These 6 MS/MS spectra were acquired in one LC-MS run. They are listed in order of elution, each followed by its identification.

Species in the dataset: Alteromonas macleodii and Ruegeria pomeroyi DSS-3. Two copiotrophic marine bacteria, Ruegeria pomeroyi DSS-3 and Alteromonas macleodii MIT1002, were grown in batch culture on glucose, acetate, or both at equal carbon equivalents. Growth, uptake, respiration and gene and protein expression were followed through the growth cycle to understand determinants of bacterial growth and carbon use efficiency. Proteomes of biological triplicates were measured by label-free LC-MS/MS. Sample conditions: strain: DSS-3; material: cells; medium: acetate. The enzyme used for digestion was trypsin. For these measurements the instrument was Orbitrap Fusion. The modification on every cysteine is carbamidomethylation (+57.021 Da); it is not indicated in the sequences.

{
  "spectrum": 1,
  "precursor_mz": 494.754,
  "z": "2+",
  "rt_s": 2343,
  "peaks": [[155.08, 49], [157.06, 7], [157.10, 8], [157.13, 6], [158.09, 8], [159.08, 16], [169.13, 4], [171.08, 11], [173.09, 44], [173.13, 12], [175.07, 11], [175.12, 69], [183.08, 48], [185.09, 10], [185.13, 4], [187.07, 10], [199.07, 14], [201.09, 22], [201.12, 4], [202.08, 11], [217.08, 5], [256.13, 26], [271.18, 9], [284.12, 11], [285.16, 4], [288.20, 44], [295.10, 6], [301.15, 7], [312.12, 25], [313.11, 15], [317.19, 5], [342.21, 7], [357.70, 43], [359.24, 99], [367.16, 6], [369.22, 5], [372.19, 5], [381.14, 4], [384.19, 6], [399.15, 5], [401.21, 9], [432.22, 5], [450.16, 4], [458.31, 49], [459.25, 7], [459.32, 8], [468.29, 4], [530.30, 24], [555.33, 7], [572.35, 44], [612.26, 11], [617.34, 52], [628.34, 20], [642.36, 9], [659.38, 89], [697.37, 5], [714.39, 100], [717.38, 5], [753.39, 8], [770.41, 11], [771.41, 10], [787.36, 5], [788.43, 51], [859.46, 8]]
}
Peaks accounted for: {"175.12": "y1+", "288.20": "y2+", "359.24": "y3+", "458.31": "y4+", "572.35": "y5+", "659.38": "y6+", "788.43": "y7+", "859.46": "y8+", "201.09": "b2+", "158.09": "y1-NH3+", "271.18": "y2-NH3+", "342.21": "y3-NH3+", "555.33": "y5-NH3+", "642.36": "y6-NH3+", "770.41": "y7-H2O+", "183.08": "b2-H2O+", "312.12": "b3-H2O+", "399.15": "b4-H2O+", "612.26": "b6-H2O+", "173.09": "a2+", "157.13": "internal AI-CO", "185.13": "internal AI", "199.07": "internal ES-H2O", "202.08": "internal SN", "217.08": "internal ES", "285.16": "internal NVA", "301.15": "internal SNV", "372.19": "internal SNVA"}
Leading candidate: EAESNVAIR (secure, 99%)
Protein's organism: Ruegeria pomeroyi

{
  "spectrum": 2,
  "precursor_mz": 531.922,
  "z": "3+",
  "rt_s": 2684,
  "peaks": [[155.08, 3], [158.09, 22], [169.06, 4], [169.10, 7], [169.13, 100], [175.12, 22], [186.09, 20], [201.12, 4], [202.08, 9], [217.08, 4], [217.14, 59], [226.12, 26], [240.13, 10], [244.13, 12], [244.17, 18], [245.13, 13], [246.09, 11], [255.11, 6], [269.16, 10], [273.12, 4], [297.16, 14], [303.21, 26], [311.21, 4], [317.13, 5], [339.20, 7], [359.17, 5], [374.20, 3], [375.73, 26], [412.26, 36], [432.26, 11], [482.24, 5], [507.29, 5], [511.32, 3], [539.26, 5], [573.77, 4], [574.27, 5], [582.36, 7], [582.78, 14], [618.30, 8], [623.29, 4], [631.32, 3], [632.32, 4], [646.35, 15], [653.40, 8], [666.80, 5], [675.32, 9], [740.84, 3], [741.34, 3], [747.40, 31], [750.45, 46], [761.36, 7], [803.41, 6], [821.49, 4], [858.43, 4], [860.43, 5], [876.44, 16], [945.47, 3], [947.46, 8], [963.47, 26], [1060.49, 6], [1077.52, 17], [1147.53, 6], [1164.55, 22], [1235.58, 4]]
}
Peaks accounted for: {"175.12": "y1+", "303.21": "y2+", "432.26": "y3+", "646.35": "y5+", "747.40": "y6+", "374.20": "y6++", "876.44": "y7+", "963.47": "y8+", "482.24": "y8++", "1077.52": "y9+", "539.26": "y9++", "1164.55": "y10+", "582.78": "y10++", "1235.58": "y11+", "618.30": "y11++", "675.32": "y12++", "740.84": "y13++", "245.13": "b2+", "359.17": "b3+", "158.09": "y1-NH3+", "858.43": "y7-H2O+", "945.47": "y8-H2O+", "1060.49": "y9-NH3+", "1147.53": "y10-NH3+", "573.77": "y10-H2O++", "574.27": "y10-NH3++", "666.80": "y12-NH3++", "217.14": "a2+", "186.09": "internal NA", "202.08": "internal SN", "217.08": "internal SE", "246.09": "internal MN", "255.11": "internal NAS-H2O", "273.12": "internal NAS", "317.13": "internal MNA", "741.34": "y13++ isotope"}
Leading candidate: LMNASNSETDVEKR (secure, 99%)
Protein's organism: Ruegeria pomeroyi
Probable co-eluting peptide: AATAPAAVPAPK [z=2] - b3+ 244.13, y2+ 244.17, y4+ 412.26, y5+ 511.32, y6+ 582.36, y7+ 653.40, y8+ 750.45, y9+ 821.49

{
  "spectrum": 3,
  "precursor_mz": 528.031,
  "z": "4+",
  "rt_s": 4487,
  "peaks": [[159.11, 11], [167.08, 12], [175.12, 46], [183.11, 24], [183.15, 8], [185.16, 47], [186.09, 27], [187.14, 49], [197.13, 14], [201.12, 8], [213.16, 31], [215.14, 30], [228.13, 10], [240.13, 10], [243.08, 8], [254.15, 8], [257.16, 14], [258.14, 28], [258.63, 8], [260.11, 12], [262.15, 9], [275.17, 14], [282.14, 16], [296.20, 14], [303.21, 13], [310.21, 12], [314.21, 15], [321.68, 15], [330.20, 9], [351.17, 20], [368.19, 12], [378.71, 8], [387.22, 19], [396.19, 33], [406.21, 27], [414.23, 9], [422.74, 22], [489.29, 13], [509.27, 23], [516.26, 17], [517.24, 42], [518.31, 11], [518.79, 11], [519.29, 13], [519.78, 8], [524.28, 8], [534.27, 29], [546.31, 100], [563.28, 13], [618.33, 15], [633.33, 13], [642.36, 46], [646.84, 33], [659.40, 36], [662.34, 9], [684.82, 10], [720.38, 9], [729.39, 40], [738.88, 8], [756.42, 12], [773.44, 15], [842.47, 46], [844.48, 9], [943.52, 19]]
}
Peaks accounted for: {"275.17": "y2+", "406.21": "y3+", "534.27": "y4+", "633.33": "y5+", "213.16": "b2+", "314.21": "b3+", "618.33": "b11++", "646.84": "b12++", "738.88": "b14++", "257.16": "y2-H2O+", "258.14": "y2-NH3+", "516.26": "y4-H2O+", "517.24": "y4-NH3+", "296.20": "b3-H2O+", "185.16": "a2+"}
Leading candidate: VLTIKVDEHAEGPSVQMQK (secure, 99%)
Protein's organism: Ruegeria pomeroyi

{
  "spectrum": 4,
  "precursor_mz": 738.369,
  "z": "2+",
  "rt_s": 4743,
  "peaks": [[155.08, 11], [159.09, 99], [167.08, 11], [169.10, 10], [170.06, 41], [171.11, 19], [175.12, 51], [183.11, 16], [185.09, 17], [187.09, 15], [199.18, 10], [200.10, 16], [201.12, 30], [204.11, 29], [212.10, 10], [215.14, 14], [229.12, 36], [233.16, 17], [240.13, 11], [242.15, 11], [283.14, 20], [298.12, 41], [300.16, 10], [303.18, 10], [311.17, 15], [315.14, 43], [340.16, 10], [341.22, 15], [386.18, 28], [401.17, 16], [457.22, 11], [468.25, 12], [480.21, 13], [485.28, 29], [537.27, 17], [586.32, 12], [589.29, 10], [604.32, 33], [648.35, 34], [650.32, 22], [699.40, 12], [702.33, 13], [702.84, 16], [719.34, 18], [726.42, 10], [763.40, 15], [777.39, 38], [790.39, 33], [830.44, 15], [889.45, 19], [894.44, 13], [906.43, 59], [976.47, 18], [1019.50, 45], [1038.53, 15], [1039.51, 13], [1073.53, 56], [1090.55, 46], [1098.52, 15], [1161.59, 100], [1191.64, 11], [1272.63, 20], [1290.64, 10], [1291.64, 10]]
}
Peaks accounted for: {"175.12": "y1+", "485.28": "y5+", "648.35": "y6+", "777.39": "y7+", "906.43": "y8+", "1090.55": "y10+", "1161.59": "y11+", "315.14": "b2+", "386.18": "b3+", "457.22": "b4+", "468.25": "y5-NH3+", "1073.53": "y10-NH3+", "537.27": "y10-NH3++", "1272.63": "y12-NH3+", "298.12": "b2-NH3+", "169.10": "internal PA", "200.10": "internal QA", "240.13": "internal PAA", "311.17": "internal PAAA", "159.09": "W immonium"}
Leading candidate: WQAAIEEYPAAAR (secure, 99%)
Protein's organism: Ruegeria pomeroyi

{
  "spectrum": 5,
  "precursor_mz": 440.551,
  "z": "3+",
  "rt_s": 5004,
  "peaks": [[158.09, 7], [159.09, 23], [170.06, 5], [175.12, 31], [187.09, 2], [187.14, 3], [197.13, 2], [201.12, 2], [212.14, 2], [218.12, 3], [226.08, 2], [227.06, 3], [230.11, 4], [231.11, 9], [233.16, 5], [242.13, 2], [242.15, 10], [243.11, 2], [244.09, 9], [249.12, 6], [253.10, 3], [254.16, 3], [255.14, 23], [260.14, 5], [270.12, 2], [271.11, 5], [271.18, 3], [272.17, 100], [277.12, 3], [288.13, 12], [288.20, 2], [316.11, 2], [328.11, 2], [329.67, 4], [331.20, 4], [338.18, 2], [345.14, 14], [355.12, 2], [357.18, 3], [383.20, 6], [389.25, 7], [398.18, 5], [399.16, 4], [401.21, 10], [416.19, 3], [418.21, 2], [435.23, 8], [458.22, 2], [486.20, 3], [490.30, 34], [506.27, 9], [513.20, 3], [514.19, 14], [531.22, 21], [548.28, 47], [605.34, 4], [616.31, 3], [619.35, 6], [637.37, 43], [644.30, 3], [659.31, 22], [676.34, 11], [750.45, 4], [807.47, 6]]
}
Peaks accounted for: {"175.12": "y1+", "272.17": "y2+", "401.21": "y3+", "548.28": "y4+", "676.34": "y5+", "288.13": "b2+", "416.19": "b3+", "531.22": "b4+", "644.30": "b5+", "158.09": "y1-NH3+", "254.16": "y2-H2O+", "255.14": "y2-NH3+", "383.20": "y3-H2O+", "659.31": "y5-NH3+", "329.67": "y5-H2O++", "270.12": "b2-H2O+", "398.18": "b3-H2O+", "399.16": "b3-NH3+", "513.20": "b4-H2O+", "514.19": "b4-NH3+", "260.14": "a2+", "616.31": "a5+", "230.11": "internal TQ", "244.09": "internal QD", "249.12": "internal FE-CO", "277.12": "internal FE", "345.14": "internal TQD", "357.18": "internal QDL", "458.22": "internal TQDL", "159.09": "W immonium"}
Leading candidate: WTQDLQFEPR (secure, 99%)
Protein's organism: Ruegeria pomeroyi
Probable co-eluting peptide: AGLFTTLR [z=2] - b3+ 242.15, y2+ 288.20, y3+ 389.25, y4+ 490.30, y5+ 637.37, y6+ 750.45, y7+ 807.47

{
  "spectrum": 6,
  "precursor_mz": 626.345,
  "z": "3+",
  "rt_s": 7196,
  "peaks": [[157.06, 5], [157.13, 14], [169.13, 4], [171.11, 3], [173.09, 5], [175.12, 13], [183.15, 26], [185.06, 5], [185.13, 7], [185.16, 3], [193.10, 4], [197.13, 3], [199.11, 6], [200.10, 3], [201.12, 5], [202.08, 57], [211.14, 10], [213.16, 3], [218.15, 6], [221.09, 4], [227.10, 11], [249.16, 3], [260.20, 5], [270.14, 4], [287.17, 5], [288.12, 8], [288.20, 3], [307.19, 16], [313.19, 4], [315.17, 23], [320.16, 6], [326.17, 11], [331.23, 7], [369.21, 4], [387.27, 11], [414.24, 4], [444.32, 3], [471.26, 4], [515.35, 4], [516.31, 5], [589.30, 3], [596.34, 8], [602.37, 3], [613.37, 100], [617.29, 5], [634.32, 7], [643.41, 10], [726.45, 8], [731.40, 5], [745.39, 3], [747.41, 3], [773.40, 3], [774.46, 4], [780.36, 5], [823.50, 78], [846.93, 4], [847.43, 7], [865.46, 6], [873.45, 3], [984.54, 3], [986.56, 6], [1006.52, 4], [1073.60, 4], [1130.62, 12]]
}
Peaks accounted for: {"175.12": "y1+", "288.20": "y2+", "387.27": "y3+", "516.31": "y4+", "613.37": "y5+", "307.19": "y5++", "726.45": "y6+", "823.50": "y7+", "986.56": "y8+", "1073.60": "y9+", "1130.62": "y10+", "202.08": "b2+", "315.17": "b3+", "414.24": "b4+", "471.26": "b5+", "634.32": "b6+", "747.41": "b7+", "596.34": "y5-NH3+", "185.06": "b2-NH3+", "617.29": "b6-NH3+", "873.45": "b9-H2O+", "287.17": "a3+", "171.11": "internal IG", "183.15": "internal PI-CO", "185.16": "internal IV-CO", "193.10": "internal GY-CO", "199.11": "internal PE-CO", "211.14": "internal PI", "213.16": "internal IV", "221.09": "internal GY", "227.10": "internal PE", "320.16": "internal VGY", "326.17": "internal PEV"}
Leading candidate: SNIVGYIGSYPIPEVIR (secure, 99%)
Protein's organism: Ruegeria pomeroyi